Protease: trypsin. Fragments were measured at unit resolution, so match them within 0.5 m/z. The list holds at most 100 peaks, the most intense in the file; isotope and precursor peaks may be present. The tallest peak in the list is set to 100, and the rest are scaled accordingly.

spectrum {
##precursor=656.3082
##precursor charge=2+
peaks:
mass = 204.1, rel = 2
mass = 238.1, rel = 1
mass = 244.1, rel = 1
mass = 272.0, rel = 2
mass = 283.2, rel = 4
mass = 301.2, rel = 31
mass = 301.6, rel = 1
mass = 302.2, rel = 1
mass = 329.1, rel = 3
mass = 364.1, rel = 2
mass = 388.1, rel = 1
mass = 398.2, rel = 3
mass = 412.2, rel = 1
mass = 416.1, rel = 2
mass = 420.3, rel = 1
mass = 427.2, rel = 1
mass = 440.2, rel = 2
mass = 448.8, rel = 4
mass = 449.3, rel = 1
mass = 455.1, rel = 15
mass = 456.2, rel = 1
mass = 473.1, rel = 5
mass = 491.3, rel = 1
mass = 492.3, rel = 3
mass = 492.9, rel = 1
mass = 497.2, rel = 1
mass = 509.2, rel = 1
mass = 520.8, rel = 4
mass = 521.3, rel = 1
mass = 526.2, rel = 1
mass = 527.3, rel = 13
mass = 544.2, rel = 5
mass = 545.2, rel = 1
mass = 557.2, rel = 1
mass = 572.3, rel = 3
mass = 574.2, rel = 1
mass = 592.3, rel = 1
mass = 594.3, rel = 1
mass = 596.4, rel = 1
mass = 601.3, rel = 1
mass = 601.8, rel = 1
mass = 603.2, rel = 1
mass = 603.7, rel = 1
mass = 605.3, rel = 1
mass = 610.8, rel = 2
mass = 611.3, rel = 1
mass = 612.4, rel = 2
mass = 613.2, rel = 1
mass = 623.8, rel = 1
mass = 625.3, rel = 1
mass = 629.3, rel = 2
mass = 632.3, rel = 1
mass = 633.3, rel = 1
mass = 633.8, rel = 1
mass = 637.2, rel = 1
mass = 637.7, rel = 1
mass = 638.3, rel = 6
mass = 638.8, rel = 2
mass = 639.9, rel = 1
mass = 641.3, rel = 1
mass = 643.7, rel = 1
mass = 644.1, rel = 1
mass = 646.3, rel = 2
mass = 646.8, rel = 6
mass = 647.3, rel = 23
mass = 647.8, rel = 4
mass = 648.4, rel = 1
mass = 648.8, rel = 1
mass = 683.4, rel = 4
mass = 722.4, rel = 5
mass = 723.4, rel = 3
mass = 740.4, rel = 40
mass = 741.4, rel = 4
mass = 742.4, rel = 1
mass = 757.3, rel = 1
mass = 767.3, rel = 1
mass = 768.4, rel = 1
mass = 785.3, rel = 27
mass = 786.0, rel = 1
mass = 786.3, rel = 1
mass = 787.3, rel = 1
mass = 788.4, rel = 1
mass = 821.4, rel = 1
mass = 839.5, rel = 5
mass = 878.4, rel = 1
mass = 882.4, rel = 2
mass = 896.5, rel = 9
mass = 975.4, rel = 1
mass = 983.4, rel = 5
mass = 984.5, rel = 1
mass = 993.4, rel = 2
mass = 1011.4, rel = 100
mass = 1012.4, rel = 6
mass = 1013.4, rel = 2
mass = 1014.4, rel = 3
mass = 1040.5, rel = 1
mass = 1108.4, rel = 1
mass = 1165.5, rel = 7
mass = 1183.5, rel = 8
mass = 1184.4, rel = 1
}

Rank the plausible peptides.
1. (pyro)-QC(cam)GSGVGRPEPGK - very strong, 99%

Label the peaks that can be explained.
{"301.2": "y3", "527.3": "y5", "683.4": "y6", "740.4": "y7", "839.5": "y8", "896.5": "y9", "448.8": "y9++", "492.3": "y10++", "520.8": "y11++", "329.1": "b3", "416.1": "b4", "473.1": "b5", "572.3": "b6", "785.3": "b8", "882.4": "b9", "1011.4": "b10", "1165.5": "b12", "283.2": "y3-H2O", "722.4": "y7-H2O", "1183.5": "y12-NH3", "398.2": "b4-H2O", "455.1": "b5-H2O", "544.2": "a6", "647.3": "precursor-H2O++", "741.4": "y7 isotope", "1012.4": "b10 isotope", "1184.4": "y12-NH3 isotope"}